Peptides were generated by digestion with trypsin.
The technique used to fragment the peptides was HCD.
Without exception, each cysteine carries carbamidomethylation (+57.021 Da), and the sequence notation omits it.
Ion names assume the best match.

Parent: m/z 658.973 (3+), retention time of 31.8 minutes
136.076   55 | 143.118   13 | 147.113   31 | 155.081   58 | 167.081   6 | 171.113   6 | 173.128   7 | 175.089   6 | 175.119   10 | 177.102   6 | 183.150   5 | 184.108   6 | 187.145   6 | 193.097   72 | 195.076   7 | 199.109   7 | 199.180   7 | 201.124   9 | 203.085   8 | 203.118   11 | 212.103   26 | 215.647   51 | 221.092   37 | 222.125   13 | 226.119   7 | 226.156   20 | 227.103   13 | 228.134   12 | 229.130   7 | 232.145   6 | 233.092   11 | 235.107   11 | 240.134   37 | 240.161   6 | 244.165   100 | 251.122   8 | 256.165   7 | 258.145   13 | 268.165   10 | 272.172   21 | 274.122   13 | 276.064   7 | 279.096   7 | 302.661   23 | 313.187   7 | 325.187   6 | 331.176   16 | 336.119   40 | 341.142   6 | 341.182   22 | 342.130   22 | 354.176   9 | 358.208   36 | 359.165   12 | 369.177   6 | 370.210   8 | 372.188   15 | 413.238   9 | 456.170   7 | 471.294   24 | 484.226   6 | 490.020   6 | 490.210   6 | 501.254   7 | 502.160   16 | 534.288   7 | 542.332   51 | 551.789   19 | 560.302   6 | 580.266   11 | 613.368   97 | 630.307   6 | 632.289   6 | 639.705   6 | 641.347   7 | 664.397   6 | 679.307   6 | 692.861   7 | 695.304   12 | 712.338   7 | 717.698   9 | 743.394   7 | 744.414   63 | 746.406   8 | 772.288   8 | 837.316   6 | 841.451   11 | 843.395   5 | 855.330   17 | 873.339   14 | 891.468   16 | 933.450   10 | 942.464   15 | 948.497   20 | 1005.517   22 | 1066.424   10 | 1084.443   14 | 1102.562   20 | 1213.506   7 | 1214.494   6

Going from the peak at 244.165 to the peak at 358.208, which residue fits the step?
The gap amounts to 114.043; the matching residue is asparagine (N) at residue mass 114.043.

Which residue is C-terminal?
Lysine, i.e. K.

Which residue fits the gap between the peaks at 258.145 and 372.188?
gap=114.043; residue=asparagine (N); residue mass=114.043

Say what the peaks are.
147.113 -> y1; 155.081 -> int. PG; 175.089 -> int. MA-CO; 184.108 -> int. NP-CO; 199.109 -> int. PE-CO; 203.085 -> int. MA; 212.103 -> int. NP; 226.119 -> b4-H2O++; 226.156 -> y2-H2O; 227.103 -> int. PE; 228.134 -> int. LN; 240.134 -> b2-H2O; 244.165 -> y2; 256.165 -> int. AAL; 258.145 -> b2; 274.122 -> int. MAA; 276.064 -> int. DC; 325.187 -> int. LNP; 341.182 -> y3-NH3; 342.130 -> int. PED; 354.176 -> b3-H2O; 358.208 -> y3; 370.210 -> int. AALN; 372.188 -> b3; 456.170 -> int. NPED; 471.294 -> y4; 490.210 -> int. PGGFM; 502.160 -> int. PEDC; 542.332 -> y5; 551.789 -> y11++; 580.266 -> b5-H2O; 613.368 -> y6; 695.304 -> b6-H2O; 744.414 -> y7; 855.330 -> b7-H2O; 873.339 -> b7; 891.468 -> y8; 948.497 -> y9; 1005.517 -> y10; 1066.424 -> b10-H2O; 1084.443 -> b10; 1102.562 -> y11; 1213.506 -> b11-H2O

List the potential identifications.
{"EKNPEDCPGGFMAALNPK": "high, 99%"}

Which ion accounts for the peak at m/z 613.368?
The ion y6 accounts for m/z 613.368: the last 6 residues (AALNPK), charge 1+.

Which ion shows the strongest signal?
The ion y2 accounts for m/z 244.165: the last 2 residues (PK), charge 1+.